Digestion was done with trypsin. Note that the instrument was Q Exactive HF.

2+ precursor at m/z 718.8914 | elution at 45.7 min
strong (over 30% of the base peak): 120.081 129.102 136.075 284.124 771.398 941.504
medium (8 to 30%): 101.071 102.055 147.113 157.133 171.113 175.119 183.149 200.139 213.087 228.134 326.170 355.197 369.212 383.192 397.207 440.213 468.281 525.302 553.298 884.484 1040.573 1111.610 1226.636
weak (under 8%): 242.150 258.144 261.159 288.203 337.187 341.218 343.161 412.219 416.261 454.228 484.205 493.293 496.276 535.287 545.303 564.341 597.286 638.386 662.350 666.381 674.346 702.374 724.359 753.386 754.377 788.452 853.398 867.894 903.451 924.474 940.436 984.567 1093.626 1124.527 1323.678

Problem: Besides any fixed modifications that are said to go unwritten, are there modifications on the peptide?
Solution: No modifications to list.

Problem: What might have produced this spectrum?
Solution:
1. LPDAVGIPEEQLR | 99%

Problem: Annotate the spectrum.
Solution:
m/z 101.07: imm. Q
m/z 102.06: imm. E
m/z 171.11: internal-AV
m/z 175.12: y1
m/z 183.15: a2
m/z 213.09: internal-PD
m/z 228.13: internal-AVG
m/z 242.15: internal-QL
m/z 284.12: internal-PDA
m/z 288.20: y2
m/z 326.17: b3
m/z 341.22: internal-AVGI
m/z 343.16: internal-DAVG
m/z 369.21: a4
m/z 383.19: internal-PDAV
m/z 397.21: b4
m/z 416.26: y3
m/z 440.21: internal-PDAVG
m/z 468.28: a5
m/z 484.21: internal-PEEQ
m/z 496.28: b5
m/z 525.30: a6
m/z 535.29: b6-H2O
m/z 545.30: y4
m/z 553.30: b6
m/z 597.29: internal-PEEQL
m/z 638.39: a7
m/z 662.35: y12++
m/z 666.38: b7
m/z 674.35: y5
m/z 753.39: y6-H2O
m/z 754.38: y6-NH3
m/z 771.40: y6
m/z 884.48: y7
m/z 924.47: y8-NH3
m/z 941.50: y8
m/z 1040.57: y9
m/z 1111.61: y10
m/z 1226.64: y11
m/z 1323.68: y12

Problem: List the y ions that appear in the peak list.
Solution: y1, y2, y3, y4, y5, y6, y7, y8, y9, y10, y11 and y12.

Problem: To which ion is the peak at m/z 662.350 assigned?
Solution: Ion y12++ is the peak at m/z 662.350: the last 12 residues (PDAVGIPEEQLR), charge 2+.

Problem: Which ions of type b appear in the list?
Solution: b3, b4, b5, b6 and b7.